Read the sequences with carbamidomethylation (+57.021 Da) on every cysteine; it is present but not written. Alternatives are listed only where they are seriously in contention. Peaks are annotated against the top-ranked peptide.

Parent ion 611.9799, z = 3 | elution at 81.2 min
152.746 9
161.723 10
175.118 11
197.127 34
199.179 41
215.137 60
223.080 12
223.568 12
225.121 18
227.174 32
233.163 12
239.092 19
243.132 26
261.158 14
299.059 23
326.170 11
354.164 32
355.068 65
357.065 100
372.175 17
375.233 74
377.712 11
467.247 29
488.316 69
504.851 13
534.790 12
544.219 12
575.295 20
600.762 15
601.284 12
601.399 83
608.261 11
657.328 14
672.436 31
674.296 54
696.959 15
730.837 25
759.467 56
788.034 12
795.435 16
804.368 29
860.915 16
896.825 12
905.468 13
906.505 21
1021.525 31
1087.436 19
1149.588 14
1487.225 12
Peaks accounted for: y1 (175.118); y3 (375.233); y4 (488.316); y5 (601.399); y6 (672.436); y7 (759.467); y8 (906.505); y9 (1021.525); y10 (1149.588); y10²⁺ (575.295); b2 (243.132); b3 (372.175); b2-H2O (225.121); b3-H2O (354.164); b4-H2O (467.247); a2 (215.137); internal LI-CO (199.179); internal LI (227.174)
Best candidate: EIEIAEQDM(+15.99)SALISLR 0.99
Mods: oxidation on M9 | Formula: C77H132N20O29S | Theoretical neutral mass: 1832.9190 Da | Intensity explained: 51% | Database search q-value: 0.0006 | Source protein: S-adenosylhomocysteine hydrolase-like protein 1 (AHCYL1, O43865) | Residues whose order the peaks leave open: E1-I2, I4-E6, S14-L15

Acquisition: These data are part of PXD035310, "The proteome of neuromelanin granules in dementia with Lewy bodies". Organism of origin: Homo sapiens. Exploratory study of the proteome of neuromelanin granules and the surrounding substantia nigra tissue, isolated by laser microdissection from post-mortem brains of dementia with Lewy bodies cases and healthy controls. Global label-free data-dependent proteomics was validated by targeted parallel reaction monitoring. The proteins were cleaved with trypsin. The fragmentation method was HCD, and the measurements were made on Orbitrap Fusion Lumos.